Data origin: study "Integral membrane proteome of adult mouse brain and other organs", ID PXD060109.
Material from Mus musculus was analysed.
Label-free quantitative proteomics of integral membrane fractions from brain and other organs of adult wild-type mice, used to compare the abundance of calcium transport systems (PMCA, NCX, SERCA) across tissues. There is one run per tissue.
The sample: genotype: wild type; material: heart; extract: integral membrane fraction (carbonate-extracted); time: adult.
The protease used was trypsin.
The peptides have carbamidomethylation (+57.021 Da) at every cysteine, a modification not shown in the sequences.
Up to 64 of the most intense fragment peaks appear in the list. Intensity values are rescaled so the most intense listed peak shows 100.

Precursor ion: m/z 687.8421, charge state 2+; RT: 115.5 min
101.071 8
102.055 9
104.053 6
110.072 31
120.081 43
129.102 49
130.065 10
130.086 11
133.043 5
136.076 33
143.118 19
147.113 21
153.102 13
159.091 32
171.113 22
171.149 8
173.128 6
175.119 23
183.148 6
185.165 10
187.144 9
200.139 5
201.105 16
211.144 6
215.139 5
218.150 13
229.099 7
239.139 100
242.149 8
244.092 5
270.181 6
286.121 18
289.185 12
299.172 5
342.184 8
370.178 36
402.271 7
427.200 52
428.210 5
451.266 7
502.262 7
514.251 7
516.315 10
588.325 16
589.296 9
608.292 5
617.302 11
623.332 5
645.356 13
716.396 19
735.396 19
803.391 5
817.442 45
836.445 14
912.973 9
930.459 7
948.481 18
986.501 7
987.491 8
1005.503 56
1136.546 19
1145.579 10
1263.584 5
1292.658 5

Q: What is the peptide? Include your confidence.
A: (fo)-LPMGMTAENLAAK 90%

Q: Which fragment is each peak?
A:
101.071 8 unassigned
102.055 9 imm. E
104.053 6 imm. M
110.072 31 unassigned
120.081 43 unassigned
129.102 49 y1-H2O
130.065 10 unassigned
130.086 11 y1-NH3
133.043 5 unassigned
136.076 33 unassigned
143.118 19 unassigned
147.113 21 y1
153.102 13 unassigned
159.091 32 unassigned
171.113 22 unassigned
171.149 8 unassigned
173.128 6 unassigned
175.119 23 unassigned
183.148 6 unassigned
185.165 10 unassigned
187.144 9 unassigned
200.139 5 y2-H2O
201.105 16 internal PM-CO
211.144 6 a2
215.139 5 unassigned
218.150 13 y2
229.099 7 internal PM
239.139 100 b2
242.149 8 unassigned
244.092 5 internal EN
270.181 6 unassigned
286.121 18 internal PMG
289.185 12 y3
299.172 5 internal NLA
342.184 8 a3
370.178 36 b3
402.271 7 y4
427.200 52 b4
428.210 5 unassigned
451.266 7 unassigned
502.262 7 unassigned
514.251 7 unassigned
516.315 10 y5
588.325 16 unassigned
589.296 9 unassigned
608.292 5 y12-H2O++
617.302 11 y12++
623.332 5 unassigned
645.356 13 y6
716.396 19 y7
735.396 19 unassigned
803.391 5 unassigned
817.442 45 y8
836.445 14 unassigned
912.973 9 unassigned
930.459 7 unassigned
948.481 18 y9
986.501 7 unassigned
987.491 8 y10-H2O
1005.503 56 y10
1136.546 19 y11
1145.579 10 unassigned
1263.584 5 unassigned
1292.658 5 unassigned

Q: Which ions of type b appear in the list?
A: b2, b3 and b4.

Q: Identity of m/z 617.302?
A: For m/z 617.302, the assignment is y12++: the last 12 residues (PMGMTAENLAAK), charge 2+.